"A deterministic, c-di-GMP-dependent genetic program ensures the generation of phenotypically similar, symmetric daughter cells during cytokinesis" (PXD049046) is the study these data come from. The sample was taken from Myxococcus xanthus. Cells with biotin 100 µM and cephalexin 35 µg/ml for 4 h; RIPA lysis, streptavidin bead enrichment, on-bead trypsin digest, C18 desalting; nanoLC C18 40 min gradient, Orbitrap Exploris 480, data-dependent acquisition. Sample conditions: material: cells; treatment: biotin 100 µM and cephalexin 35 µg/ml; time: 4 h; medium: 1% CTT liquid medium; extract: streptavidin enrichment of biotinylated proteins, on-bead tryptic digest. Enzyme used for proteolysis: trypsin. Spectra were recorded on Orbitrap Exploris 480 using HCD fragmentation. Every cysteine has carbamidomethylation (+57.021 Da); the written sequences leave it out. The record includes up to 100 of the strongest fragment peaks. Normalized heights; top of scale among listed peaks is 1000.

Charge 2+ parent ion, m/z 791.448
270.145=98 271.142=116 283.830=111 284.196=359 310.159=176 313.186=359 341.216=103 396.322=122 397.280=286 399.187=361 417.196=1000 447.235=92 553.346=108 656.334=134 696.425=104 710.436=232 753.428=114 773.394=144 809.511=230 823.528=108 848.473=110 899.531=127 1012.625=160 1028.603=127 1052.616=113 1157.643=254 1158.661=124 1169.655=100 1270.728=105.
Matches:
- AVLLLAEVLGWPATE, very likely, 90%
Mods: none; Protein's organism: Myxococcus xanthus; Observed mass: 1580.881 Da; Peptide ends: one end was not made by the enzyme; Order not shown by the fragments: A1-L3, L5-E7, L9-W11, P12-E15
Annotated peaks:
mz,ion
270.145,internal PAT
284.196,b3
397.280,b4
399.187,y4-H2O
417.196,y4
710.436,b7
809.511,b8